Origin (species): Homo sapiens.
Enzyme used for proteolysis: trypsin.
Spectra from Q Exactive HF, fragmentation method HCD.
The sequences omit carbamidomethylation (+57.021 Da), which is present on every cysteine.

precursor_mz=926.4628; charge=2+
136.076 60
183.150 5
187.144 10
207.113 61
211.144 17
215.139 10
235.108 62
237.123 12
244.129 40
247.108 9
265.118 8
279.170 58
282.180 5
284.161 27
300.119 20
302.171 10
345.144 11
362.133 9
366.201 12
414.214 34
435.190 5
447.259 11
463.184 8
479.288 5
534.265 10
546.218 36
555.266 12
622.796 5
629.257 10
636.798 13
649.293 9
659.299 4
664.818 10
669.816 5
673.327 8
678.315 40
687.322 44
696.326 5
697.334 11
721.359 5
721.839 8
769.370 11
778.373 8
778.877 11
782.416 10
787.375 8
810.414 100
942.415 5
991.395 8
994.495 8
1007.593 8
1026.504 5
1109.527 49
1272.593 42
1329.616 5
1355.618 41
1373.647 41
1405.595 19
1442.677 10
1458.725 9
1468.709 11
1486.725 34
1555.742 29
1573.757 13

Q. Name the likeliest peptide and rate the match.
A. {"YLHPEGLPSDYTISFL": "secure, 99%"}

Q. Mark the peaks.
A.
810.414: b(7)+
235.108: int(SF)
207.113: int(SF-CO)
136.076: imm(Y)
279.170: y(2)+
1109.527: b(10)+
687.322: b(12)++
1272.593: b(11)+
1373.647: b(12)+
1355.618: b(12)-H2O+
678.315: b(12)-H2O++
414.214: b(3)+
1486.725: b(13)+
1555.742: b(14)-H2O+
284.161: int(TIS-H2O)
300.119: int(PSD)
211.144: int(LP)
636.798: b(11)++
1573.757: b(14)+
366.201: y(3)+
555.266: b(10)++
237.123: int(YT-CO)
1468.709: b(13)-H2O+
778.877: b(14)-H2O++ M+1
697.334: b(6)+
215.139: int(TI)
302.171: int(TIS)
187.144: int(TI-CO)
782.416: a(7)+
1458.725: a(13)+
247.108: int(YT-H2O)
994.495: b(9)+
265.118: int(YT)
463.184: int(PSDY)
787.375: b(14)++
778.373: b(14)-H2O++
183.150: int(LP-CO)
479.288: y(4)+

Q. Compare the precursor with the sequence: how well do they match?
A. Using the theoretical m/z of 926.4618, one obtains an error of +1.1 ppm.

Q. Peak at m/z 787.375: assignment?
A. The peak at m/z 787.375 is b(14)++: the first 14 residues (YLHPEGLPSDYTIS), charge 2+.